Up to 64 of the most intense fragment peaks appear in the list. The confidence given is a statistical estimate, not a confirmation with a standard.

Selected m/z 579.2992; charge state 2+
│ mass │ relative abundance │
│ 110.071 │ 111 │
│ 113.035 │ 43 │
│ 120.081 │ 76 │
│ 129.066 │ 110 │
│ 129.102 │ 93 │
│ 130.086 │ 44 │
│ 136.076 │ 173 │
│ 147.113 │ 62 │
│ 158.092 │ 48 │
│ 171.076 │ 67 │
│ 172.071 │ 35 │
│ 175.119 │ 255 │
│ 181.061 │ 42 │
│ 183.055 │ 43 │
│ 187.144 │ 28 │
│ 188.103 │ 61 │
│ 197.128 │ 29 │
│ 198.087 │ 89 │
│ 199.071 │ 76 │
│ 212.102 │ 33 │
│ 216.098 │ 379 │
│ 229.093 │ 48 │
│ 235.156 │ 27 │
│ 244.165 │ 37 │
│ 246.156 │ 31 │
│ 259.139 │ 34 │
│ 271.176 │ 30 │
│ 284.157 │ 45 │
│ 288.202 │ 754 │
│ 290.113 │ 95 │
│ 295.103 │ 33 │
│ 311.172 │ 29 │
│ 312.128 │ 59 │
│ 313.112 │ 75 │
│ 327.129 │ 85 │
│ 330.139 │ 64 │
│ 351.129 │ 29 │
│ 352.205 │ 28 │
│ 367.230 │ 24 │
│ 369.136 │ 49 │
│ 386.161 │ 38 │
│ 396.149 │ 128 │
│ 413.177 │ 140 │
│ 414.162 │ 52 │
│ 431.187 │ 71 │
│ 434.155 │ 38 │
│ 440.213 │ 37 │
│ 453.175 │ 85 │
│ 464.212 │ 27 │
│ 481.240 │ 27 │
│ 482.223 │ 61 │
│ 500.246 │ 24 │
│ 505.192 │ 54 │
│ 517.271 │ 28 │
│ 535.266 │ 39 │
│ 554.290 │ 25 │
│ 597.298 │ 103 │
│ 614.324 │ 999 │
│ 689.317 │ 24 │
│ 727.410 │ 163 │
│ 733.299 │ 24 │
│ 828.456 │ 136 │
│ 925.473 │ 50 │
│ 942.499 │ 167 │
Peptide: TNNTIPNDLR (0.99)
Modifications: none; Calculated monoisotopic mass: 1156.5836 Da; Explained intensity: 67%; Cleavages seen: 7 of 9; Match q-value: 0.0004; Neutral mass: 1156.584 Da; Order taken from the database: T1-N2, N7-D8
Ions assigned: 175.12 -> y1 | 288.20 -> y2 | 517.27 -> y4 | 614.32 -> y5 | 727.41 -> y6 | 828.46 -> y7 | 942.50 -> y8 | 216.10 -> b2 | 330.14 -> b3 | 431.19 -> b4 | 158.09 -> y1-NH3 | 271.18 -> y2-NH3 | 500.25 -> y4-NH3 | 597.30 -> y5-NH3 | 925.47 -> y8-NH3 | 198.09 -> b2-H2O | 199.07 -> b2-NH3 | 312.13 -> b3-H2O | 313.11 -> b3-NH3 | 413.18 -> b4-H2O | 414.16 -> b4-NH3 | 188.10 -> a2 | 212.10 -> int(PN) | 229.09 -> int(NN) | 327.13 -> int(PND) | 440.21 -> int(IPND)

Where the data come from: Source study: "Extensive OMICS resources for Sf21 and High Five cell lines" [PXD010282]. Organisms in this study: Spodoptera frugiperda and Trichoplusia ni. Experimental condition: strain: Sf21; material: cells; extract: tryptic peptides, high pH reversed-phase prefractionated; method: MaxQuant Andromeda peak list, HCD FTMS. Digestion was done with trypsin. Peaks come from MaxQuant's processed lists, in which most multiply charged fragments are given as 1+.